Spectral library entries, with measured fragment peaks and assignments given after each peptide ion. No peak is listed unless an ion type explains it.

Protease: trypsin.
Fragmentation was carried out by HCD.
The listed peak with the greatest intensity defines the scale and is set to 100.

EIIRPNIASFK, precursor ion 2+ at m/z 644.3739
1. 147.113 / 100 "y1"
2. 215.140 / 35 "a2"
3. 243.133 / 8 "b2"
4. 276.170 / 7 "y2-H2O"
5. 294.181 / 44 "y2"
6. 381.212 / 27 "y3"
7. 452.247 / 8 "y4"
8. 512.318 / 10 "b4"
9. 635.370 / 25 "parent-H2O++"
10. 705.403 / 13 "b6-H2O"
11. 723.412 / 22 "b6"
12. 776.437 / 21 "y7"
13. 808.499 / 21 "a7"
14. 818.481 / 11 "b7-H2O"
15. 836.495 / 31 "b7"
16. 879.542 / 33 "a8"
17. 907.534 / 46 "b8"
18. 966.573 / 28 "a9"
19. 976.558 / 31 "b9-H2O"
20. 994.566 / 64 "b9"
21. 1045.609 / 10 "y9"
22. 1113.641 / 49 "a10"
23. 1141.636 / 28 "b10"
Confidence in the match: 0.99

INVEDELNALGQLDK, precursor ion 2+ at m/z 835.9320
1. 211.107 / 17 "b2-NH3"
2. 228.134 / 100 "b2"
3. 242.149 / 16 "int. ALG"
4. 327.203 / 22 "b3"
5. 375.227 / 18 "y3"
6. 560.302 / 35 "y5"
7. 673.386 / 17 "y6"
8. 744.430 / 16 "y7"
9. 858.478 / 27 "y8"
10. 971.550 / 25 "y9"
11. 1215.624 / 29 "y11"
12. 1344.665 / 24 "y12"
Confidence in the match: 0.99